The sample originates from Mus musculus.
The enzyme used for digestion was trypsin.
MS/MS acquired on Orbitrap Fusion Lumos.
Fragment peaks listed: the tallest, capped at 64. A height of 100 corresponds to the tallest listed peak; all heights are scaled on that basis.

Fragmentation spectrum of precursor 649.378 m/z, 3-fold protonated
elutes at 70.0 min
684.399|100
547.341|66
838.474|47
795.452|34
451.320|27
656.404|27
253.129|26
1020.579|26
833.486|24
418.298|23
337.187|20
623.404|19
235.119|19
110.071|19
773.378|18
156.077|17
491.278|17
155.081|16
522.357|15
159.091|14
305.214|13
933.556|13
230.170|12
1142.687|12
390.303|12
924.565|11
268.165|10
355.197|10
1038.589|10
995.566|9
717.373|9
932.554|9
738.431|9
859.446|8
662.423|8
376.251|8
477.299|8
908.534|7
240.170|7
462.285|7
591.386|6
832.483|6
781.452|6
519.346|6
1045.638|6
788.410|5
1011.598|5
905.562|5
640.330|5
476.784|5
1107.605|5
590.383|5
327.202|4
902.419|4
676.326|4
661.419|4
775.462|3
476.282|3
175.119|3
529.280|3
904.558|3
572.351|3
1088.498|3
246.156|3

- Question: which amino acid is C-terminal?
  Lysine, written K.

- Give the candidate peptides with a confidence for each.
  [TMTpro]-IEHPGLSIGDTAK[TMTpro], very strong

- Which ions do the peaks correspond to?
  * 451.320 = y1
* 522.357 = y2
* 623.404 = y3
* 738.431 = y4
* 795.452 = y5
* 908.534 = y6
* 995.566 = y7
* 418.298 = b1
* 547.341 = b2
* 684.399 = b3
* 781.452 = b4
* 838.474 = b5
* 476.282 = b6(2+)
* 1038.589 = b7
* 1020.579 = b7-H2O
* 390.303 = a1
* 519.346 = a2
* 656.404 = a3
* 155.081 = int(PG)
* 235.119 = int(HP)
* 268.165 = int(PGL)
* 355.197 = int(PGLS)
* 110.071 = H immonium
* 305.214 = intact tag

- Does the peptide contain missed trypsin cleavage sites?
  Missed cleavages: none.

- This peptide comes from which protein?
  High mobility group protein B2 (Hmgb2, P30681), residues 115 to 127.